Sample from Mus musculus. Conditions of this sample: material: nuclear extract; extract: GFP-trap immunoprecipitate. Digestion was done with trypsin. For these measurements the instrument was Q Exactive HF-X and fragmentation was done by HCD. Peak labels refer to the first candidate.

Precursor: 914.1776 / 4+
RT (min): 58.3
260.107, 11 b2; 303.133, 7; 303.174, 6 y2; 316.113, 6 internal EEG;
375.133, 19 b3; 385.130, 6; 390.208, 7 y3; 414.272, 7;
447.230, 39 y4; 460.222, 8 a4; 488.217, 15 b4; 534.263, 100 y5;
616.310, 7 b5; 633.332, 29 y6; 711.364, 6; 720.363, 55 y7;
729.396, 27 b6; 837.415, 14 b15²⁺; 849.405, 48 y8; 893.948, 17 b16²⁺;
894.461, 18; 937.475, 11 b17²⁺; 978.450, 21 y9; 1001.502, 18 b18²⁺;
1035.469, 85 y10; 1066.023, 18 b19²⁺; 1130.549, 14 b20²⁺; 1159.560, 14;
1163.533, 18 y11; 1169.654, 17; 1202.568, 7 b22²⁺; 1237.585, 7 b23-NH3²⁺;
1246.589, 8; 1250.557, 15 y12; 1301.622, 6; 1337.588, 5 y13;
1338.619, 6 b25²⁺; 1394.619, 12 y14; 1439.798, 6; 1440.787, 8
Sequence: MQDIKLPLSKGTMDDISQEEGSSQGEESVSGSQR - 99%
Modified residues: none | Precursor error: -0.5 ppm | Matched intensity: 86% | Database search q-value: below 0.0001 | Protein's organism: Mus musculus | Precursor neutral mass: 3652.681 Da | Order not fixed by the main ion series: M1-Q2, P7-D15, Q33-R34